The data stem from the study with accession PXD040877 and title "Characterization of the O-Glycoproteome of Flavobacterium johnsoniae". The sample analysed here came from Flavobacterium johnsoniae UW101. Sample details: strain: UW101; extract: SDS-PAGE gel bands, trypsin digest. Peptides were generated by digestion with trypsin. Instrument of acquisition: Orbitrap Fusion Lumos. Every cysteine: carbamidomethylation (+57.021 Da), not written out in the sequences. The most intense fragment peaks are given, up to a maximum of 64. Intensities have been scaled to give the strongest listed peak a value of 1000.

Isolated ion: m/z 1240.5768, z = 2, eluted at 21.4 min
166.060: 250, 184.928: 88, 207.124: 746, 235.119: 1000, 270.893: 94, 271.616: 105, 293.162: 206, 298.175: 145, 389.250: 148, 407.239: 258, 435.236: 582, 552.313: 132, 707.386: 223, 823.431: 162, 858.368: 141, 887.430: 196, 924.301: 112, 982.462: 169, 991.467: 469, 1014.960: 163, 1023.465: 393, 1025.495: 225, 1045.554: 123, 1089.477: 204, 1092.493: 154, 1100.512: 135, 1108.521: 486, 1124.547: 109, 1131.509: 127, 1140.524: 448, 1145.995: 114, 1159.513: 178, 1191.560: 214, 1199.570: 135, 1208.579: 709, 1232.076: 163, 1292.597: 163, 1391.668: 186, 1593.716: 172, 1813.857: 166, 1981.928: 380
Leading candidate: SLPHPAYSSNTHVSDM(ox)STYNKK
Match confidence: 90%
Backbone bonds with an ion: 8 of 21; From protein: Hypothetical lipoprotein (Fjoh_1698, A5FJ83); Position in protein: 331-352; Taxon: Flavobacterium johnsoniae; Observed mass: 2479.139 Da
Fragment assignments:
298.18: b3
389.25: y3
407.24: a4
435.24: b4
552.31: y4
823.43: y7-CH4SO
887.43: y7
991.47: y18-CH4SO++
1014.96: y18-NH3++
1023.47: y18++
1089.48: y9
1108.52: y20-CH4SO++
1131.51: y20-H2O++
1140.52: y20++
1208.58: precursor-CH4SO++
1232.08: precursor-NH3++
1292.60: b12
1391.67: b13
1593.72: b15
1981.93: y18-CH4SO